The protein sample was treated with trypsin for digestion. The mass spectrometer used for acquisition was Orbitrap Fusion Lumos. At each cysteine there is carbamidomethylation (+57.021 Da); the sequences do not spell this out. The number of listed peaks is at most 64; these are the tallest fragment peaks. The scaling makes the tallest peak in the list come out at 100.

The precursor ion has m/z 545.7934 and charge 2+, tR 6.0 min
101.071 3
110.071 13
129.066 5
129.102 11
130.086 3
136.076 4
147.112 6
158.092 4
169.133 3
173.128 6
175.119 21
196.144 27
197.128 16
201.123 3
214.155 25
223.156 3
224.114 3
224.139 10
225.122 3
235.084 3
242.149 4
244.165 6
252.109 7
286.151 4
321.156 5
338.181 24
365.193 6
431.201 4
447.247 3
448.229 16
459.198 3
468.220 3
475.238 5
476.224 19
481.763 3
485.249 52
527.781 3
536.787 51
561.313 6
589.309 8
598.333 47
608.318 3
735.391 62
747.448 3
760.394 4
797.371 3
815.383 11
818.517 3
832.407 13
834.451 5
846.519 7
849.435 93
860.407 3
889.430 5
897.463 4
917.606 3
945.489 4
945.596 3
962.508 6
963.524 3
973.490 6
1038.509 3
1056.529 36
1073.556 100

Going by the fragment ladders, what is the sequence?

Precursor m/z 545.7934 at 2+ works out to 1089.572 Da neutral mass.

y series from the C-terminal end, starting value H2O + H+ (19.018):
y1 175.119: +156.101 = R
y2 338.181: +163.062 = Y
y3 485.249: +147.068 = F
y4 598.333: +113.084 = L/I
y5 735.391: +137.058 = H
y6 849.435: +114.044 = N
Last y ion to MH+: 241.14 = maybe L/I + Q; order not shown

From these steps alone: [gap 241.14]NHLFYR. Leu and Ile weigh the same, so both are written L.

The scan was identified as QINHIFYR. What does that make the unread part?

QI accounts for the 241.14 gap (calc. 241.143).
Its calculated mass is 1089.572 Da, and the precursor gives 1089.572.

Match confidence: 99%
Fragment matches: y1 = 175.119; y2 = 338.181; y3 = 485.249; y4 = 598.333; y5 = 735.391; y6 = 849.435; y7++ = 481.763; b2 = 242.149; y1-NH3 = 158.092; y2-NH3 = 321.156; y3-NH3 = 468.220; y6-NH3 = 832.407; y7-NH3 = 945.489; b2-H2O = 224.139; b2-NH3 = 225.122; b4-H2O = 475.238; b4-NH3 = 476.224; b5-NH3 = 589.309; a1 = 101.071; a2 = 214.155; precursor-H2O++ = 536.787; NH-CO internal = 224.114; NH internal = 252.109; INH internal = 365.193; imm H = 110.071; imm Y = 136.076